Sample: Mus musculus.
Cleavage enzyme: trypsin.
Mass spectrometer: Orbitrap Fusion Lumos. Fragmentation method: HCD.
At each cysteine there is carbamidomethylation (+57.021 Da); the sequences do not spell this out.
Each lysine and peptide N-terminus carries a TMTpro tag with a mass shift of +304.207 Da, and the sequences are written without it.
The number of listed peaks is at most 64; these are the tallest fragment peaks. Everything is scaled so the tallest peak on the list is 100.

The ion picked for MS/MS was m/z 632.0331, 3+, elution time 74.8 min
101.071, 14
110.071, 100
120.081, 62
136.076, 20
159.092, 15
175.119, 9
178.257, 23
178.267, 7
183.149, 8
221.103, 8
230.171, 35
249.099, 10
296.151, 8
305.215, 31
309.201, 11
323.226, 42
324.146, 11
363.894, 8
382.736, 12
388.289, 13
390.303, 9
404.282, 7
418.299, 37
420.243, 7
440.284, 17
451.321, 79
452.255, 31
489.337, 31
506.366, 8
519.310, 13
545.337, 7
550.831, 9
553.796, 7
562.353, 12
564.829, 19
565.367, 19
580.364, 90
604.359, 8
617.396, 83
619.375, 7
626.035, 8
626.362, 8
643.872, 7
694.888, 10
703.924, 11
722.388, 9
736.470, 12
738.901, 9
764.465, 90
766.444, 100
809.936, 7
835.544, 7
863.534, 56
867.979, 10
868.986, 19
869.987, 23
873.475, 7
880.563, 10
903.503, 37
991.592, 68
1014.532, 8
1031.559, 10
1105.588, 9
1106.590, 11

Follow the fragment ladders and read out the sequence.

Precursor: m/z 632.0331; charge: 3+; neutral mass: 1893.077 Da.

From a start of water plus a proton (19.018), the y ions read from the C-terminal end:
y1 451.321: +432.303 = K(+304.21)
y2 580.364: +129.043 = E
y3 766.444: +186.080 = W
y4 903.503: +137.059 = H
y5 1031.559: +128.056 = Q
What remains between the final y ion and the whole peptide (MH+)? 862.53 = a gap of unknown composition

Take a proton (1.007) as the start and read the b series from the N-terminus:
b1 418.299: +417.292 = L/I with the terminal +304.21
b2 489.337: +71.038 = A
b3 617.396: +128.059 = Q
b4 764.465: +147.069 = F
b5 863.534: +99.069 = V
b6 991.592: +128.058 = Q

Peptide: LAQFVQHWEK | calculated mass: 1893.076 Da. Note that the steps do not separate L from I.

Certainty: 99%
Fragment assignments:
y(1) +K: 451.321
y(2) +E: 580.364
y(3) +W: 766.444
y(4) +H: 903.503
y(4)++: 452.255
y(5) +Q: 1031.559
y(9)++: 738.901
b(1) +L: 418.299
b(2) +A: 489.337
b(3) +Q: 617.396
b(4) +F: 764.465
b(5) +V: 863.534
b(6) +Q: 991.592
b(7)++ +H: 564.829
b(9)++ +WE: 722.388
y(2)-H2O: 562.353
y(5)-NH3: 1014.532
a(1): 390.303
a(4): 736.470
p-H2O+++: 626.035
p-NH3+++: 626.362
internal HW-CO: 296.151
internal HW: 324.146
Imm-Q: 101.071
Imm-H: 110.071
Imm-F: 120.081
Imm-W: 159.092
tag ion: 305.215